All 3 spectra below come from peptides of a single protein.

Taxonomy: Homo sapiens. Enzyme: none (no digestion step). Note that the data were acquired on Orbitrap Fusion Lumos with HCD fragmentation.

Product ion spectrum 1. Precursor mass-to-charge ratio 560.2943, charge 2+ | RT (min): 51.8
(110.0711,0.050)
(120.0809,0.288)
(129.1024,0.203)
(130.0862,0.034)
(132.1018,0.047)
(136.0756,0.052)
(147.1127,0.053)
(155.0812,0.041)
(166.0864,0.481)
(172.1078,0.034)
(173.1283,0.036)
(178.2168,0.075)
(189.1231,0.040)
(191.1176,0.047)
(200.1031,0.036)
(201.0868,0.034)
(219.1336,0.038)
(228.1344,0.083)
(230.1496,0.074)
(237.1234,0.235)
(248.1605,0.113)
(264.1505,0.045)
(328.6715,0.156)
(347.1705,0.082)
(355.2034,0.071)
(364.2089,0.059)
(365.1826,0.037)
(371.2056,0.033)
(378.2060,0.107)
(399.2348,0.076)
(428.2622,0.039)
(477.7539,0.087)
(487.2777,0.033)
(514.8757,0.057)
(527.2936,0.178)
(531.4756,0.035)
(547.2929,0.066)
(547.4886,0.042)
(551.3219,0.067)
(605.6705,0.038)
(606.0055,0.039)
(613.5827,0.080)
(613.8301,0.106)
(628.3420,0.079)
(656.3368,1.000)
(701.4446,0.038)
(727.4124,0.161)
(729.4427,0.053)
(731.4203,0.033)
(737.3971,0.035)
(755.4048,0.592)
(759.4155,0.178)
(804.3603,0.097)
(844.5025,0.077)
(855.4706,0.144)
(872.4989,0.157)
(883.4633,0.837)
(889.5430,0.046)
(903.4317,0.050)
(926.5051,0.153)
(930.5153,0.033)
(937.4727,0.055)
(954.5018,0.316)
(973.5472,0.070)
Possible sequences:
#1 REIQEVQAF (confidence 0.99)
Annotation:
mz,ion
120.08,imm(F)
166.09,y1
172.11,int. QA-CO
200.10,int. QA
228.13,int. VQ
237.12,y2
264.15,b4++
328.67,b5++
347.17,y3-H2O
365.18,y3
378.21,b6++
399.23,b3
477.75,b8++
527.29,b4
628.34,a5
656.34,b5
727.41,a6
737.40,b6-H2O
755.40,b6
855.47,a7
883.46,b7
926.51,a8
937.47,b8-NH3
954.50,b8
Looks chimeric with: RTAVPSFLTK, charge 2, m/z 560.33; its peaks: y1 147.11, y2 248.16, b4 428.26, b7 759.42, b8 872.50, b9 973.55

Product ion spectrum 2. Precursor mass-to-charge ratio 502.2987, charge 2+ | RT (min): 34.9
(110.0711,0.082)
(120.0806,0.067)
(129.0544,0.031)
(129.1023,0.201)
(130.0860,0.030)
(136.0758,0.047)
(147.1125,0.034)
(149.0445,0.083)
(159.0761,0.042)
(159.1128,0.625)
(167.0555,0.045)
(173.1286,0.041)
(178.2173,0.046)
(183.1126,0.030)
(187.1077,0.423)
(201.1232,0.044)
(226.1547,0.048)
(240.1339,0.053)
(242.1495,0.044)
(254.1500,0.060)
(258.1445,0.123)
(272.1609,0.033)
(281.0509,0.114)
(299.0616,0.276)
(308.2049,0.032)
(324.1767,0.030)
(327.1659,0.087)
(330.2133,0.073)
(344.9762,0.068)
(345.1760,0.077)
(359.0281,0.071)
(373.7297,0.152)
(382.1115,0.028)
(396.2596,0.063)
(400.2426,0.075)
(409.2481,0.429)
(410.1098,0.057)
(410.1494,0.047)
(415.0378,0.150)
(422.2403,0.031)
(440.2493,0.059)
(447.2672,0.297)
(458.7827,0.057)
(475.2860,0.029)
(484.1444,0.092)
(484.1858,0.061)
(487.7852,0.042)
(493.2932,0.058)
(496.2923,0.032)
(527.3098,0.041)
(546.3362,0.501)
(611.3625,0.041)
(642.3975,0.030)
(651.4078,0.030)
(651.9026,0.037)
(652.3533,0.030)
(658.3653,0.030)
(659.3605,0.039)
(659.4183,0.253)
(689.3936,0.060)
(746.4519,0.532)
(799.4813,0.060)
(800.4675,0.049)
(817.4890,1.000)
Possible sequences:
#1 SVASLVGRSK (confidence 0.99)
Annotation:
mz,ion
129.10,y1-H2O
130.09,y1-NH3
147.11,y1
159.08,int. AS
159.11,a2
173.13,int. SL-CO
183.11,int. SL-H2O
187.11,b2
201.12,int. SL
240.13,b3-H2O
254.15,int. ASL-H2O
258.14,b3
272.16,int. ASL
327.17,b4-H2O
330.21,y6++
345.18,b4
373.73,y7++
400.24,y8-H2O++
409.25,y8++
440.25,b5-H2O
447.27,y4
458.78,y9++
493.29,p-H2O++
546.34,y5
642.40,y6-NH3
659.42,y6
746.45,y7
799.48,y8-H2O
800.47,y8-NH3
817.49,y8

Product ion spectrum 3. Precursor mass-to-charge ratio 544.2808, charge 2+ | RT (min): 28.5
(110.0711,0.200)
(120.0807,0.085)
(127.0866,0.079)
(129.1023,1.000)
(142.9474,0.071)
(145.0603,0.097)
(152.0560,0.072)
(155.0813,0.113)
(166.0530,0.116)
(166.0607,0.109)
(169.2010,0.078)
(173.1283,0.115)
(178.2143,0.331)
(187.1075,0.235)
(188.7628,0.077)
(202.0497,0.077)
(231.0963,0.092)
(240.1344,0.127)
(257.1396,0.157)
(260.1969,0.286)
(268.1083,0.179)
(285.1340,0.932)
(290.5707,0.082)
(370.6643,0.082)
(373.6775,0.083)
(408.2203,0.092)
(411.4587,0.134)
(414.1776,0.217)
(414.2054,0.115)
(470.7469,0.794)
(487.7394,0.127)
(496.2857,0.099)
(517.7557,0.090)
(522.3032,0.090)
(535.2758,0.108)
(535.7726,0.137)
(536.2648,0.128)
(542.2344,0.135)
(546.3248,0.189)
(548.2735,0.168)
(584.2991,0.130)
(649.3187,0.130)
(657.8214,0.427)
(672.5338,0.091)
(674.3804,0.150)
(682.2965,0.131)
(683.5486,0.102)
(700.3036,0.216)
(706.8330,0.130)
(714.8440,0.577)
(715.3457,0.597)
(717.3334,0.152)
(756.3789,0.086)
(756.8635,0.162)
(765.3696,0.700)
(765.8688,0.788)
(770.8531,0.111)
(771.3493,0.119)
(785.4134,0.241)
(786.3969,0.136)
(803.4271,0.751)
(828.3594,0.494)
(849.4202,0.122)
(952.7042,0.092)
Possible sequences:
#1 FHEQTGQKL (confidence 0.99)
Annotation:
mz,ion
110.07,imm(H)
120.08,imm(F)
257.14,a2
260.20,y2
285.13,b2
414.18,b3
470.75,y8++
535.28,p-H2O++
535.77,p-NH3++
542.23,b4
546.32,y5
674.38,y6
682.30,b6-H2O
700.30,b6
785.41,y7-H2O
786.40,y7-NH3
803.43,y7
828.36,b7

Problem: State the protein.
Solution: Microtubule-actin cross-linking factor 1, isoforms 1/2/3/4/5 (MACF1, Q9UPN3).